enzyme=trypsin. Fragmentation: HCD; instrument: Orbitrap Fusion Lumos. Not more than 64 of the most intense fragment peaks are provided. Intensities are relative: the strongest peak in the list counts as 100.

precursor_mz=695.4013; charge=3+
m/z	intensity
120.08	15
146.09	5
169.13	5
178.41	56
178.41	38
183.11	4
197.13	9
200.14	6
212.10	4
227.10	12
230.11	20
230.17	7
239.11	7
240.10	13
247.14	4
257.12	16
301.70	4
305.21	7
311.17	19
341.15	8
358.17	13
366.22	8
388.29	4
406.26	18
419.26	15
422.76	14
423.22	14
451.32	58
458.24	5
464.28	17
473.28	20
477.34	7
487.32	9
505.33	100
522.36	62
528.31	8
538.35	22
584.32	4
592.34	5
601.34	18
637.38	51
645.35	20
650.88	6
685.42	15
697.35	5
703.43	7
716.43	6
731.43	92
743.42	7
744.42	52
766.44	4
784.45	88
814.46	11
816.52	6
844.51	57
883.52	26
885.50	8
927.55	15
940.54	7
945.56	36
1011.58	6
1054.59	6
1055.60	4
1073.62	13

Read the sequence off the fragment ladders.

For precursor m/z 695.4013 and charge 3+: neutral mass 2083.182 Da.

Start at 19.018 (water plus a proton) and follow the y series from the C-terminus:
y1 451.32: +432.30 = K(+304.21)
y2 522.36: +71.04 = A
y3 637.38: +115.02 = D
y4 784.45: +147.07 = F
y5 883.52: +99.07 = V
y6 1011.58: +128.06 = Q
Interval from the last y ion to the full peptide (MH+): 1072.61 = residues left unassigned

b series | from N-terminus | start H+ (1.007):
b1 406.26: +405.25 = T with the terminal +304.21
b2 505.33: +99.07 = V
b4 731.43: +226.10 = a gap (could be E + P, in either order)
b5 844.51: +113.08 = L/I
b6 945.56: +101.05 = T
b7 1073.62: +128.06 = Q

Sequence with mass gaps: (+304.21)-TV[226.10 Da]LTQQVFDAK(+304.21). L is written for L/I.

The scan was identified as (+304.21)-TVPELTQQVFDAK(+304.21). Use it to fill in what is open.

PE accounts for the 226.10 gap (calc. 226.095).
Total: 2083.181 Da calculated, 2083.182 Da from the precursor.

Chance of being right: 99%
Assignments: 120.08 immonium F | 169.13 internal VP-CO | 197.13 internal VP | 212.10 internal TQ-H2O | 227.10 internal PE | 230.11 internal TQ | 257.12 internal QQ | 305.21 whole tag | 358.17 internal TQQ | 406.26 b(1) | 451.32 y(1) | 477.34 a(2) | 487.32 b(2)-H2O | 505.33 b(2) | 522.36 y(2) | 637.38 y(3) | 697.35 internal PELTQQ | 703.43 a(4) | 731.43 b(4) | 766.44 y(4)-H2O | 784.45 y(4) | 816.52 a(5) | 844.51 b(5) | 883.52 y(5) | 927.55 b(6)-H2O | 945.56 b(6) | 1011.58 y(6) | 1055.60 b(7)-H2O | 1073.62 b(7)